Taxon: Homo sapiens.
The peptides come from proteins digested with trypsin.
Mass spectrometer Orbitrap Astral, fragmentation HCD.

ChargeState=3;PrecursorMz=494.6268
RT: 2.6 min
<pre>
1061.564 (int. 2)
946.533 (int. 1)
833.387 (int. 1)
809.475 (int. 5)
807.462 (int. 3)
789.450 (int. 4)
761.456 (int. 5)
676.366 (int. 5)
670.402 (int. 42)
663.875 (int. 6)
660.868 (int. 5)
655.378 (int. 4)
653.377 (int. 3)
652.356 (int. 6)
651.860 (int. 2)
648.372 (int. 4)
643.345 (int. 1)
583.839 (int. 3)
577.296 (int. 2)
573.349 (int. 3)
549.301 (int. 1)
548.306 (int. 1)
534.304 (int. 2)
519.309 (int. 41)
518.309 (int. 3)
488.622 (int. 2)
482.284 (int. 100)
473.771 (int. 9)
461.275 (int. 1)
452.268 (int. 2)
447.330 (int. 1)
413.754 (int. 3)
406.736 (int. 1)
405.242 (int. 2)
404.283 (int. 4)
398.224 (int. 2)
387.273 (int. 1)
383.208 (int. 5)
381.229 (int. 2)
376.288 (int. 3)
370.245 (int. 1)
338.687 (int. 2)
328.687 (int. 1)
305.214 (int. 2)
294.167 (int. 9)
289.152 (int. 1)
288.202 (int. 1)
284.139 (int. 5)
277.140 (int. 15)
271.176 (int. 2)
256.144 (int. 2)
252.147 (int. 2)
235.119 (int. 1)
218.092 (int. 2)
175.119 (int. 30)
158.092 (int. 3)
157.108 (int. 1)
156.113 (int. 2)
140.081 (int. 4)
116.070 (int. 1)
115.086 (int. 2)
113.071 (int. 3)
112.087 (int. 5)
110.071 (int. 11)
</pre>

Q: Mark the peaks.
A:
ion	m/z
imm. H	110.07
imm. R-NH3	112.09
y(1)-H2O	157.11
y(1)-NH3	158.09
y(1)	175.12
int(PW-CO)	256.14
y(2)-NH3	271.18
int(PW)	284.14
y(2)	288.20
int(HR)	294.17
tag ion	305.21
b(3)++	328.69
y(3)-NH3	370.25
a(1)	376.29
int(PWV)	383.21
y(3)	387.27
b(4)-NH3++	398.22
b(1)	404.28
y(6)-NH3++	405.24
b(4)++	406.74
y(6)++	413.75
y(7)-NH3++	473.77
y(7)++	482.28
p-H2O+++	488.62
b(2)	519.31
b(6)++	548.31
y(4)	573.35
int(HRPW)	577.30
y(5)-NH3	653.38
y(5)	670.40
y(6)-NH3	809.48
y(7)-NH3	946.53
y(8)-NH3	1061.56

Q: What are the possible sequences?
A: (tmtpro)-VDHRPWVLR (0.99)

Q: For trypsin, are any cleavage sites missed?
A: No, none.